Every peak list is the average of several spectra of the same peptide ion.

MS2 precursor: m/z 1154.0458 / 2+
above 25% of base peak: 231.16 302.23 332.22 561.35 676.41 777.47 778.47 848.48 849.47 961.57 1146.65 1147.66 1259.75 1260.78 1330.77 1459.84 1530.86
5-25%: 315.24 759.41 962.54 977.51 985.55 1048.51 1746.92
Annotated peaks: 231.16 = b(2) | 302.23 = b(3) | 315.24 = y(3)-H2O | 561.35 = y(5) | 676.41 = y(6) | 759.41 = b(7)-H2O or y(7)-H2O | 777.47 = y(7) or b(7) | 848.48 = y(8) or b(8) | 961.57 = y(9) | 962.54 = y(9) isotope | 977.51 = b(9) | 1048.51 = b(10) | 1146.65 = y(11) | 1147.66 = y(11) isotope | 1259.75 = y(12) | 1260.78 = y(12) isotope | 1330.77 = y(13) | 1459.84 = y(14) | 1530.86 = y(15) | 1746.92 = b(17)
Likeliest peptide: VMAMESQAEALGQLATDDLEGK, probability 0.99
Modifications: none
Chemical formula: C95H159N25O37S2
Explained intensity: 88%
Backbone bonds with an ion: 10 of 21
Order not fixed by the main ion series: V1-M2, M4-Q7, G12-Q13, L14-T16, D18-K22

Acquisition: Sample species: Zea mays. Acquired with HCD fragmentation. Low-resolution MS/MS; allow 0.5 m/z on fragment masses.